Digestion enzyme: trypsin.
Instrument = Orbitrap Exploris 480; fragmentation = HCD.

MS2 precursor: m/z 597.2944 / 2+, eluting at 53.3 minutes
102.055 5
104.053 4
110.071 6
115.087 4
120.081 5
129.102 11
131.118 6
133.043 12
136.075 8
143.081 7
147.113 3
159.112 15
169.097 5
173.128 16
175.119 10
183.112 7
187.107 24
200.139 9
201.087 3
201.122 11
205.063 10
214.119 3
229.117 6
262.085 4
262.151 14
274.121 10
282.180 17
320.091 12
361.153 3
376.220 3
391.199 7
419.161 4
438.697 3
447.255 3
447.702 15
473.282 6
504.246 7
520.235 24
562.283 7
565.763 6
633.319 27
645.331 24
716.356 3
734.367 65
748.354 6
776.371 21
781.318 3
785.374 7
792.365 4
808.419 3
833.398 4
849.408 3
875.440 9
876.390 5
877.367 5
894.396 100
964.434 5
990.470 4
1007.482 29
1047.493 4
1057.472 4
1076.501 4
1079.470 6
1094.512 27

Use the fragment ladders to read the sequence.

The precursor's neutral mass is 1192.574 Da, given m/z 597.2944 and charge 2+.

y series read C-terminus first; origin at water plus a proton (19.018):
y1 175.119: +156.101 = R
y2 262.151: +87.032 = S
y4 520.235: +258.084 = maybe E + E
y5 633.319: +113.084 = L/I
y6 734.367: +101.048 = T
y7 894.396: +160.029 = C(+57.02)
y8 1007.482: +113.086 = L/I
y9 1094.512: +87.030 = S
Interval from the last y ion to the full peptide (MH+): 99.07 = V

The steps fix VSLC(+57.02)TL<258.084>SR, where a mass stands for residues that they leave open. L stands for leucine or isoleucine, which have the same mass.

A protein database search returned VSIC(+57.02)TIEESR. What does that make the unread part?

The gap of 258.084 is EE, calculated 258.085.
Its calculated mass is 1192.576 Da, and the precursor gives 1192.574.

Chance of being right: 99%
Interpreted peaks:
175.119 → y1 +R
262.151 → y2 +S
520.235 → y4 +EE
633.319 → y5 +I
734.367 → y6 +T
894.396 → y7 +C(+57.02)
447.702 → y7++
1007.482 → y8 +I
504.246 → y8++
1094.512 → y9 +S
187.107 → b2 +VS
716.356 → y6-H2O
876.390 → y7-H2O
877.367 → y7-NH3
438.697 → y7-H2O++
1076.501 → y9-H2O
169.097 → b2-H2O
282.180 → b3-H2O
159.112 → a2
173.128 → internal SI-CO
183.112 → internal SI-H2O
201.122 → internal SI
262.085 → internal C(+57.02)T
274.121 → internal IC(+57.02)
361.153 → internal SIC(+57.02)
102.055 → imm. E
133.043 → imm. C(cam)
Apparently also in the isolation window: M(+15.99)GDVMGDLQGR (2+), giving b2 205.063, b3 320.091, b4 419.161, y4 473.282, y6 645.331, y7 776.371, y8 875.440, y9 990.470, y10 1047.493